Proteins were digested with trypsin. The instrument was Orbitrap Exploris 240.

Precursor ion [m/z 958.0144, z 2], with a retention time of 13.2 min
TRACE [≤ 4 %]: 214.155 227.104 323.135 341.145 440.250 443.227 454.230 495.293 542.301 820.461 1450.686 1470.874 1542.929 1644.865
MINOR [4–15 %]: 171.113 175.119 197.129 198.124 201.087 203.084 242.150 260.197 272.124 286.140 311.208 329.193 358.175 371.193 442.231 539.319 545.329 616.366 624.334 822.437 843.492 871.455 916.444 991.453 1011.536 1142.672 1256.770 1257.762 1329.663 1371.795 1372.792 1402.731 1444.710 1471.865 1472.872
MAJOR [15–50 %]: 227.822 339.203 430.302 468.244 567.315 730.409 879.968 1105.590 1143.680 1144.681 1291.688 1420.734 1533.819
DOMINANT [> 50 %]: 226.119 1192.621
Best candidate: GVPQIEVSFDINADGILK
Confidence in the match: 0.99
Elemental formula: C86H139N21O28
Calculated monoisotopic mass: 1914.0098 Da
Precursor error: +2.3 ppm
Share of listed intensity explained: 51%
Bond coverage: 12 of 17
Observed mass: 1914.014 Da
Fragment matches:
1192.621  y11
1420.734  y13
339.203  internal-PQI
1291.688  y12
468.244  internal-PQIE
1533.819  y14
1105.590  y10
430.302  y4
879.968  y16^2
567.315  internal-PQIEV
730.409  y7
843.492  y8
260.197  y2
871.455  y16-NH3^2
616.366  y6
545.329  y5
371.193  internal-QIE
1402.731  y13-H2O
624.334  b6
822.437  y15-H2O^2
286.140  internal-DGI
495.293  b5